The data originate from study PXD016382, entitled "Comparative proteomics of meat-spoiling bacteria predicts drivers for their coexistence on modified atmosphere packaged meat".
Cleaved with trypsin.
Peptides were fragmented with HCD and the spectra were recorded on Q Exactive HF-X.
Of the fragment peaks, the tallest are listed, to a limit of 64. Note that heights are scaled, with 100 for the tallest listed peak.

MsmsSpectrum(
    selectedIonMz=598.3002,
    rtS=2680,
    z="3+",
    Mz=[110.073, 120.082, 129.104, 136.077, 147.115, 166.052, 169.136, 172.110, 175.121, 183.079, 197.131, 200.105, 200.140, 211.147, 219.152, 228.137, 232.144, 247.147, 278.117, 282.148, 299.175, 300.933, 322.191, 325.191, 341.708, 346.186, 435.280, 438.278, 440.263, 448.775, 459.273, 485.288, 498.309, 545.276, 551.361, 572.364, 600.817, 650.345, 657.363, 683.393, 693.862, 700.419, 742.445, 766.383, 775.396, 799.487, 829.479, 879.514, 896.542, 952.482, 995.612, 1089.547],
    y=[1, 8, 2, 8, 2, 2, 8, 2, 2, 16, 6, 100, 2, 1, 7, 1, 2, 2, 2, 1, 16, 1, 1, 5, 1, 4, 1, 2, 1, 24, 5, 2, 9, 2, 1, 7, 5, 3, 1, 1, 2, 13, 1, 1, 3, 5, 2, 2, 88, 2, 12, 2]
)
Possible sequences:
* SDYNLGGEQSGHIIFR (probable)
Molecular formula: C78H117N23O26; Theoretical neutral mass: 1791.8540 Da; Matched intensity: 7%; Bonds covered: 7 of 15; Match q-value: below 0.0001; Observed mass: 1791.879 Da
Ion assignments: 110.073 imm H, 120.082 imm F, 136.077 imm Y, 175.121 y1, 322.191 y2, 435.280 y3, 600.817 y11++, 657.363 y12++, 742.445 y6, 829.479 y7
Looks chimeric with: AQVPVQLINGR, charge 2, m/z 597.86; its peaks: 200.105 b2, 232.144 y2, 299.175 b3, 346.186 y3, 459.273 y4, 700.419 y6, 799.487 y7, 896.542 y8, 995.612 y9